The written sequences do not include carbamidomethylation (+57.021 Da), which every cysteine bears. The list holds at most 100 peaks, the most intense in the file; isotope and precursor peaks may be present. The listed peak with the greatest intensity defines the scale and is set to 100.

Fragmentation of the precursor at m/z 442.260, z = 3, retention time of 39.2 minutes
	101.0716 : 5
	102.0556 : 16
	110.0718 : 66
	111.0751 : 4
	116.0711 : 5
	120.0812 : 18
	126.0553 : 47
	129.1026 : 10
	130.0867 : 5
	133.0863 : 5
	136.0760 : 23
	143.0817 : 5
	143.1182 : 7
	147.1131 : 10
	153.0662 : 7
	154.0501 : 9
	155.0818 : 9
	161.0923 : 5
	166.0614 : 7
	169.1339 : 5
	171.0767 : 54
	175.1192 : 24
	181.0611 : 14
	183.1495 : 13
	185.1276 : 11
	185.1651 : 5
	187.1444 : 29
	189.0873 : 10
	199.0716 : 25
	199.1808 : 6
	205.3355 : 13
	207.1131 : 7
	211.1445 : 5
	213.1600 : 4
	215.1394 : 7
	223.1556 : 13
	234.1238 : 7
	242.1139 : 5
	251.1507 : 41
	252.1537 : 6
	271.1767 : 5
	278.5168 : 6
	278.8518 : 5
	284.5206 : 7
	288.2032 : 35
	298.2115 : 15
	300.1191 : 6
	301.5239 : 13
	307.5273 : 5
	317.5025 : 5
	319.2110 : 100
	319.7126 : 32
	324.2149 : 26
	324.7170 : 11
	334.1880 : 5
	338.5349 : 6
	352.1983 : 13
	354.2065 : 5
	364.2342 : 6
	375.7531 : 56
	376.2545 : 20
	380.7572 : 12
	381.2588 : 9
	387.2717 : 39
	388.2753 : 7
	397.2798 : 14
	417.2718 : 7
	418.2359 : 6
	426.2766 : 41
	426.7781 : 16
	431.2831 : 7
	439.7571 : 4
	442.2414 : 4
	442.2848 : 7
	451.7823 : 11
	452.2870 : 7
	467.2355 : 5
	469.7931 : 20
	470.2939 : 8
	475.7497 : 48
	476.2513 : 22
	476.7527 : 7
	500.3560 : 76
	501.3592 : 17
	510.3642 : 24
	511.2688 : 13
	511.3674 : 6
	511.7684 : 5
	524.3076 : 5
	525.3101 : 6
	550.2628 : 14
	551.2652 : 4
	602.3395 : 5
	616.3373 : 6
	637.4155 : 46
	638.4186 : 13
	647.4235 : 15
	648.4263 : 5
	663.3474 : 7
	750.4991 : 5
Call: Q[Deamidated]KESTLHLVLR 0.90 or QKESTLHLVLR selected as M+1 0.10
Modified residues: deamidation on Q1
Formula: C58H101N17O18
Calculated mass: 1323.7510 Da
Intensity explained: 45%
Bonds covered: 8 of 10
Assigned peaks (best match): y5++ 319.2110 | y4 500.3560 | imm(H) 110.0718 | y6++ 375.7531 | y5 637.4155 | y7++ 426.2766 | y3 387.2717 | y2 288.2032 | y5++ isotope 319.7126 | y1 175.1192 | y6++ isotope 376.2545 | y8++ 469.7931 | y4 isotope 501.3592 | y7++ isotope 426.7781 | a1 102.0556 | y5 isotope 638.4186 | int TLH 352.1983 | y8++ isotope 470.2939 | y7-H2O++ 417.2718 | y3 isotope 388.2753 | y9-H2O++ 525.3101 | int LHL 364.2342 | int TLH-H2O 334.1880 | y6 750.4991 | y2-NH3 271.1767 | imm(H) isotope 111.0751

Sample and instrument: Derived from Homo sapiens. Experimental condition: strain: HEK293; material: cells; method: SILAC labelling; fraction: 07. Peptide fragmentation: HCD.